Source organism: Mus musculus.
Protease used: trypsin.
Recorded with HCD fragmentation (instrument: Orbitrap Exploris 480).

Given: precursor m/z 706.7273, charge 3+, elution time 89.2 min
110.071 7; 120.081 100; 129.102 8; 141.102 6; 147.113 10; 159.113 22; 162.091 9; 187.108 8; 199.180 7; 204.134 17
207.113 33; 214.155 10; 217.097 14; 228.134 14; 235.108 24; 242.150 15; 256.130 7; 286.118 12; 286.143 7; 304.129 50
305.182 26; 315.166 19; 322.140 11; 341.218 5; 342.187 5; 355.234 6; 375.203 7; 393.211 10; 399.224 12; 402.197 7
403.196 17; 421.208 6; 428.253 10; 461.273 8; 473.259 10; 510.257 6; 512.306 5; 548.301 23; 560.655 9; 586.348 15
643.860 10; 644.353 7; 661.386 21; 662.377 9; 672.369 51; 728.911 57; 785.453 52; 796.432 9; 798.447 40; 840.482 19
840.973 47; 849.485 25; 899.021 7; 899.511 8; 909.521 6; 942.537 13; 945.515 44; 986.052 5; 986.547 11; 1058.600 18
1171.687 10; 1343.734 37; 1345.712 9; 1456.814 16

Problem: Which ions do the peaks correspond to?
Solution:
147.113	y1 +K
204.134	y2 +G
305.182	y3 +T
461.273	y5 +GV
548.301	y6 +S
661.386	y7 +I
798.447	y8 +H
945.515	y9 +F
473.259	y9++
1058.600	y10 +L
1171.687	y11 +L
586.348	y11++
643.860	y12++ +D
1343.734	y13 +G
672.369	y13++
1456.814	y14 +L
728.911	y14++
785.453	y15++ +L
849.485	y16++ +Q
899.021	y17++ +V
942.537	y18++ +S
986.052	y19++ +S
235.108	b2 +FS
322.140	b3 +S
421.208	b4 +V
129.102	y1-H2O
187.108	y2-NH3
840.482	y16-H2O++
840.973	y16-NH3++
217.097	b2-H2O
304.129	b3-H2O
403.196	b4-H2O
207.113	a2
393.211	a4
214.155	int QL-CO
228.134	int VQ
242.150	int QL
315.166	int SVQ
341.218	int VQL
355.234	int QLL
399.224	int LLGD
402.197	int SSVQ
428.253	int SVQL
110.071	H immonium
120.081	F immonium
986.547	y19++ M+1

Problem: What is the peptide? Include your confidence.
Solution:
- FSSVQLLGDLLFHISGVTGK, probability 0.99

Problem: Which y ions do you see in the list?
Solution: y1, y2, y3, y5, y6, y7, y8, y9, y10, y11, y12, y13, y14, y15, y16, y17, y18 and y19.

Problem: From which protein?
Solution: Stalled ribosome sensor GCN1 (Gcn1, E9PVA8), residues 1833 to 1852.

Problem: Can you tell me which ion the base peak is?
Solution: m/z 120.081 is identified as F immonium, representing the immonium ion of phenylalanine.